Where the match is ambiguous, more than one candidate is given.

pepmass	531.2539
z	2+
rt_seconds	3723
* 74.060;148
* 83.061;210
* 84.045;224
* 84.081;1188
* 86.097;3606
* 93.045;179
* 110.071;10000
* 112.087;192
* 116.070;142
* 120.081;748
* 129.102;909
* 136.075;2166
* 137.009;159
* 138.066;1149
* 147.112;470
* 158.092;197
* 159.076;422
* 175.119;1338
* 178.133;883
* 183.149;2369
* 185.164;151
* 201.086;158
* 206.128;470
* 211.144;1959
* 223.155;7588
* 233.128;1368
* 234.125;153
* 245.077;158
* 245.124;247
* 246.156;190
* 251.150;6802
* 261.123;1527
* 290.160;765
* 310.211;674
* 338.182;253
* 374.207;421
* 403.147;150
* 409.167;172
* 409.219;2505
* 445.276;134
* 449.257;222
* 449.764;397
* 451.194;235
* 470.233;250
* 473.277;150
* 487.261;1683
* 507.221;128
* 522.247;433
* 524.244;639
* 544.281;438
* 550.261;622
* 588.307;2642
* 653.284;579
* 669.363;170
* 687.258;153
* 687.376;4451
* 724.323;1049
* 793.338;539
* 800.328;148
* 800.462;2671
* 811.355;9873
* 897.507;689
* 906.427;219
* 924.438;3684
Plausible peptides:
1) HLSAEDFSR (prob. 99%)
Chemical formula: C45H68N14O16
Calculated monoisotopic mass: 1060.4938 Da
Share of listed intensity explained: 61%
Cleavages seen: 7 of 8
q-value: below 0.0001
Precursor neutral mass: 1060.493 Da
Peak annotations: 175.119 = y1 +R; 524.244 = y4 +DFS; 724.323 = y6 +AE; 811.355 = y7 +S; 924.438 = y8 +L; 251.150 = b2 +HL; 338.182 = b3 +S; 409.219 = b4 +A; 653.284 = b6 +ED; 158.092 = y1-NH3; 245.124 = y2-NH3; 507.221 = y4-NH3; 793.338 = y7-H2O; 906.427 = y8-H2O; 223.155 = a2; 522.247 = precursor-H2O²⁺; 159.076 = int. SA; 201.086 = int. AE; 245.077 = int. ED; 403.147 = int. SAED; 84.045 = immonium E-H2O; 86.097 = immonium L/I; 110.071 = immonium H; 112.087 = immonium R-NH3; 120.081 = immonium F

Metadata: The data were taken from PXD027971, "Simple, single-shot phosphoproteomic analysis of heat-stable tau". The study covers Macaca mulatta and Rattus norvegicus. Conditions of this sample: material: dorsolateral prefrontal cortex; time: 15.5 years of age; age group: young; extract: heat-stable fraction, total lysate (unenriched). Proteolytic enzyme: trypsin. Measured on Q Exactive.